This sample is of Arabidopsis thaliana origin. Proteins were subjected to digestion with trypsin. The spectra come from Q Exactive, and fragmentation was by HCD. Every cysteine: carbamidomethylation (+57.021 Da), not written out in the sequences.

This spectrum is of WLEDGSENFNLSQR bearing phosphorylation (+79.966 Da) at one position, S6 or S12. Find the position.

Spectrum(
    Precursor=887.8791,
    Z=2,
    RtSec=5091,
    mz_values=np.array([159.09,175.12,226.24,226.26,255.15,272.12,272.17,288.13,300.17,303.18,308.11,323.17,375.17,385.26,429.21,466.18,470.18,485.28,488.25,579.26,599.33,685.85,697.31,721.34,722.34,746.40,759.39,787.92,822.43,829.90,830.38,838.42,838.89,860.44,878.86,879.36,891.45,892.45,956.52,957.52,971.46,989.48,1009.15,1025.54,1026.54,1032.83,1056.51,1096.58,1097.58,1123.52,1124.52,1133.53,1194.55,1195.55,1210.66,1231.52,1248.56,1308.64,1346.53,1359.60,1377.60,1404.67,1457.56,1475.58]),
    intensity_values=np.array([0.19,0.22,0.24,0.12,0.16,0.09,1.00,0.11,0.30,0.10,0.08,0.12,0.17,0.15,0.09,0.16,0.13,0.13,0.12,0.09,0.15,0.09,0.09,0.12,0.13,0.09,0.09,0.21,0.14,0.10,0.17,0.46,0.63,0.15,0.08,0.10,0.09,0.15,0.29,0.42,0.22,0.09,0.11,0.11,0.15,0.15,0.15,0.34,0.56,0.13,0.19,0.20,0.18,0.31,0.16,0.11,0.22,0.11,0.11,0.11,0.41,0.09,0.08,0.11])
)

Take y3 at 470.18 and y5 at 697.31: this evidence fits S12 and not S6. S12 bears the modification, and the peptide is WLEDGSENFNLS(+79.97)QR.

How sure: secure, 99%
Assigned peaks:
imm W: 159.09
y1: 175.12
a2: 272.17
b2: 300.17
y2: 303.18
b3: 429.21
y3: 470.18
y4-H3PO4: 485.28
y5-H3PO4: 599.33
y5: 697.31
y6-H3PO4: 746.40
precursor-H3PO4 2+: 838.89
y7-H3PO4: 860.44
precursor-NH3 2+: 879.36
y8-H3PO4: 989.48
y10-H3PO4: 1133.53
y10: 1231.52
y11-H3PO4: 1248.56
y11: 1346.53
y12-H3PO4: 1377.60
y12-H2O: 1457.56
y12: 1475.58